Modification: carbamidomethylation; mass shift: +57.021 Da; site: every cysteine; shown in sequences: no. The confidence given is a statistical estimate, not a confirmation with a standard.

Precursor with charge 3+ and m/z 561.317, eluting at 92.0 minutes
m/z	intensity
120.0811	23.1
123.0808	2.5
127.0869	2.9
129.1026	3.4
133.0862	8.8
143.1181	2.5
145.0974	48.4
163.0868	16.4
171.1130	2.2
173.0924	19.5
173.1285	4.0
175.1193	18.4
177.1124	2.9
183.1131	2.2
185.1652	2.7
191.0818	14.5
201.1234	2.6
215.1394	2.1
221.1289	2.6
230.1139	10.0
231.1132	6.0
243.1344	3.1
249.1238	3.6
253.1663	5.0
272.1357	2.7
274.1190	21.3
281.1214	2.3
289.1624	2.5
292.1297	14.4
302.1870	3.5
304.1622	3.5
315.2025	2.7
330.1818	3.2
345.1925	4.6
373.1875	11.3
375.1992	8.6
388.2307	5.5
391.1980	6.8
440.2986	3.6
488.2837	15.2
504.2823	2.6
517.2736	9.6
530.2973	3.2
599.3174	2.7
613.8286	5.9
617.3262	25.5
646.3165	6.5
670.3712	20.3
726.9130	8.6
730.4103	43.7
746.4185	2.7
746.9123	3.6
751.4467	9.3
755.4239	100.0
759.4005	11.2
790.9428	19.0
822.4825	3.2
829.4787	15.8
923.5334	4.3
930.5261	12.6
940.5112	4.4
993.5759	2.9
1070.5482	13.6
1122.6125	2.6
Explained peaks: {"y1 +R": 175.12, "y2 +N": 289.16, "y3 +V": 388.23, "y4 +E": 517.27, "y5 +E": 646.32, "y6 +L": 759.40, "y9 +PVD": 1070.55, "y10(2+) +R": 613.83, "y11(2+) +L": 670.37, "y12(2+) +L": 726.91, "y13(2+) +G": 755.42, "y14(2+) +A": 790.94, "b2 +TA": 173.09, "b3 +G": 230.11, "b9": 923.53, "y2-NH3": 272.14, "y13-H2O(2+)": 746.42, "y13-NH3(2+)": 746.91, "a2": 145.10, "int(GL-CO)": 143.12, "int(GL)": 171.11, "int(LE-CO)": 215.14, "int(LE)": 243.13, "int(GLLR)": 440.30}
Assignment: TAGLLRPVDLEEVNR
Reliability: 99%
Other possibilities: n/a
Modifications: none | Molecular formula: C72H124N22O24 | Calculated mass: 1680.9159 Da | Cleavages seen: 12 of 14 | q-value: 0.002 | Protein match: ABC transporter, periplasmic binding component, Fe3+ transport system (fbpA, A0A0S4KUN7) | Location: 109-123 | Organism: Candidatus Nitrospira | Stretches of unproven order: P7-D9

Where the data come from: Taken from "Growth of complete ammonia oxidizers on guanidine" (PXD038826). The specimen is from Candidatus Nitrospira inopinata. enzyme=trypsin. Acquisition: HCD on Q Exactive HF.